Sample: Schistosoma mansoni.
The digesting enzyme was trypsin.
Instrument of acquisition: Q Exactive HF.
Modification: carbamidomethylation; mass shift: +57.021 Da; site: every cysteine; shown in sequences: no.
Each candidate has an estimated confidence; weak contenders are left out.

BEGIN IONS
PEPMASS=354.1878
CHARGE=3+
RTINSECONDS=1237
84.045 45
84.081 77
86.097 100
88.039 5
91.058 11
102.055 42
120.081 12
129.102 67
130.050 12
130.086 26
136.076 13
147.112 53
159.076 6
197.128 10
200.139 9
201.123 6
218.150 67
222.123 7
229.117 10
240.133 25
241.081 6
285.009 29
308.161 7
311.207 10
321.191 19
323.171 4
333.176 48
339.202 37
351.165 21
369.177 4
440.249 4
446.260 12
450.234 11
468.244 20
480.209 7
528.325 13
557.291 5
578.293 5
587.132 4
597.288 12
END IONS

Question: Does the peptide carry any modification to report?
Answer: No modifications to list.

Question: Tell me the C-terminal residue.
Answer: That is lysine (K).

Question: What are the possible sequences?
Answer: EKVEEIDAK 99%

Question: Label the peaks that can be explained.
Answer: 84.045 is E-H2O immonium, 84.081 is K-NH3 immonium, 86.097 is L/I immonium, 88.039 is D immonium, 102.055 is a1, 129.102 is y1-H2O, 130.086 is y1-NH3, 147.112 is y1, 200.139 is y2-H2O, 201.123 is y2-NH3, 218.150 is y2, 229.117 is internal VE, 240.133 is b2-H2O, 333.176 is y3, 339.202 is b3-H2O, 446.260 is y4, 468.244 is b4-H2O, 557.291 is y5-H2O, 597.288 is b5-H2O

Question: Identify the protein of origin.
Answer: Vacuolar ATP synthase subunit e, putative (G4M0F7), residues 25 to 33 (shared; other genes: 1).